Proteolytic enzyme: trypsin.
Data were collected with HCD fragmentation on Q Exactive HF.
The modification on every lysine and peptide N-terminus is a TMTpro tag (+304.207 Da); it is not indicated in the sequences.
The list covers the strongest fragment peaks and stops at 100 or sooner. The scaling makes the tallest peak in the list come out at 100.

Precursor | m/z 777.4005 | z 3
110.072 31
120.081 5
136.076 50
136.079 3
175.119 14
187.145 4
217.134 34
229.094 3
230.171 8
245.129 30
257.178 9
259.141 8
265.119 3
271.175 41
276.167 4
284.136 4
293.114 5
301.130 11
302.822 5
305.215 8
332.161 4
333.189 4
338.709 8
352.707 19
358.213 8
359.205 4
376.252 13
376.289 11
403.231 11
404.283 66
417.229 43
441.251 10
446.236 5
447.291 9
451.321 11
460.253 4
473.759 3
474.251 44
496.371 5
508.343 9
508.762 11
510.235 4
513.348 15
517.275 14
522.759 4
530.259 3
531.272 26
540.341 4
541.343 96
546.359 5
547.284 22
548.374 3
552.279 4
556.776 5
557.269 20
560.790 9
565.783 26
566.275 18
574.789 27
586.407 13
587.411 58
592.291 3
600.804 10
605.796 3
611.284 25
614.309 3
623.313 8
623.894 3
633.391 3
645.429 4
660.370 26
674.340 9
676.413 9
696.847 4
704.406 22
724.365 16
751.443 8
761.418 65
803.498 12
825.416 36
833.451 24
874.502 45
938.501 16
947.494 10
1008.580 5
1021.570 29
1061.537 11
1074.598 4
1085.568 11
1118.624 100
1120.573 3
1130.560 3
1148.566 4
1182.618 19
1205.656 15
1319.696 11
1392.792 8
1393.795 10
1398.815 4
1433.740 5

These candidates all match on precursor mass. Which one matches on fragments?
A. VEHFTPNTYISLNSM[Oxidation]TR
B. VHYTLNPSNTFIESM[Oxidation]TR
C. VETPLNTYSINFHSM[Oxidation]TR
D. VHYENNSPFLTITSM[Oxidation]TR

VHYENNSPFLTITSM[Oxidation]TR, option D. Matched ions (b and y): 4 for A, 9 for B, 4 for C and 24 for D.

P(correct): 99%
Fragment assignments:
110.072: imm(H)
120.081: imm(F)
136.076: imm(Y)
175.119: y1
217.134: internal PF-CO
229.094: internal NN
245.129: internal PF
259.141: y2-NH3
265.119: internal YE-CO
271.175: b2++
276.167: y2
293.114: internal YE
301.130: internal HY
305.215: intact tag
332.161: internal SPF
352.707: b3++
358.213: internal PFL
359.205: y3-CH4SO
376.289: a1
404.283: b1
417.229: b4++
446.236: y4-CH4SO
474.251: b5++
510.235: y4
513.348: a2
522.759: b6-NH3++
531.272: b6++
541.343: b2
547.284: y5-CH4SO
565.783: b7-H2O++
566.275: b7-NH3++
574.789: b7++
611.284: y5
614.309: b8-H2O++
623.313: b8++
660.370: y6-CH4SO
676.413: a3
696.847: b9++
704.406: b3
724.365: y6
761.418: y7-CH4SO
825.416: y7
833.451: b4
874.502: y8-CH4SO
938.501: y8
947.494: b5
1021.570: y9-CH4SO
1061.537: b6
1085.568: y9
1118.624: y10-CH4SO
1120.573: a7
1130.560: b7-H2O
1148.566: b7
1182.618: y10
1205.656: y11-CH4SO
1319.696: y12-CH4SO
1433.740: y13-CH4SO